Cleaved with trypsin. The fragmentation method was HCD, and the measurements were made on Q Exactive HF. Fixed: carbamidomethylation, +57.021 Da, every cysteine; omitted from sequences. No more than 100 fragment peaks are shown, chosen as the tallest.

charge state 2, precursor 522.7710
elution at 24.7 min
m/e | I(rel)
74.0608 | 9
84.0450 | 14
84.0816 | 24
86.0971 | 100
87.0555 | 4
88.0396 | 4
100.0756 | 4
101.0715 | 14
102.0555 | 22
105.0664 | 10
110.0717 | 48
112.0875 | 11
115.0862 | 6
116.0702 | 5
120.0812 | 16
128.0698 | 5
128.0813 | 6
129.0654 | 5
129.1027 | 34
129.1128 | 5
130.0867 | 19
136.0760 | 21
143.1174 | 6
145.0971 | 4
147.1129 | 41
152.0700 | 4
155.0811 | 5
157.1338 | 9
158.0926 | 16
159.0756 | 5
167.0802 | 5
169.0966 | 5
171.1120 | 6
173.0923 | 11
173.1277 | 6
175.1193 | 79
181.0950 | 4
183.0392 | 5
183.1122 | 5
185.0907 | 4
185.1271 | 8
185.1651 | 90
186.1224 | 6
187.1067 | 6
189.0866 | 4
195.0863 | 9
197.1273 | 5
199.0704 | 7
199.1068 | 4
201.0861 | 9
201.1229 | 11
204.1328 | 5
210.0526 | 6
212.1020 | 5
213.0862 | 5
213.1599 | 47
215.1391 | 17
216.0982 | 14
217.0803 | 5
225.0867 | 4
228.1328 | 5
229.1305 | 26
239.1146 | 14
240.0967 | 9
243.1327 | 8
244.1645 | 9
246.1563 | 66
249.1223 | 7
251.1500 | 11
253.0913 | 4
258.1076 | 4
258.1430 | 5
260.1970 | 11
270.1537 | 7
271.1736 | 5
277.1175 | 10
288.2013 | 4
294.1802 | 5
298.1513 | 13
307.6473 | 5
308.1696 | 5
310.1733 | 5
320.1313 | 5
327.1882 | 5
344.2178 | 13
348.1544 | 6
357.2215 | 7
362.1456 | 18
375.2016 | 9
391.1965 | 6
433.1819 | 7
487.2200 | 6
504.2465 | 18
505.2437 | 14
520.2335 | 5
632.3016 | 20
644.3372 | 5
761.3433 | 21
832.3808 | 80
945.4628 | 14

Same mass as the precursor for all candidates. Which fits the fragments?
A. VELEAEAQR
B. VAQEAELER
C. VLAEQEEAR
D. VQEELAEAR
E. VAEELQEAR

Option C. Ion matches (b and y): 2 for A, 3 for B, 9 for C, 5 for D and 5 for E.

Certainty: very strong, 99%
Peak identities: {"175.1193": "y1", "246.1563": "y2", "375.2016": "y3", "504.2465": "y4", "632.3016": "y5", "761.3433": "y6", "832.3808": "y7", "945.4628": "y8", "213.1599": "b2", "158.0926": "y1-NH3", "229.1305": "y2-NH3", "487.2200": "y4-NH3", "307.6473": "y5-H2O++", "185.1651": "a2", "157.1338": "internal LA-CO", "173.0923": "internal AE-CO", "185.1271": "internal LA", "201.0861": "internal AE", "240.0967": "internal EQ-H2O", "258.1076": "internal EQ", "84.0450": "E-H2O immonium", "86.0971": "L/I immonium", "101.0715": "Q immonium", "102.0555": "E immonium", "112.0875": "R-NH3 immonium", "129.1128": "R immonium"}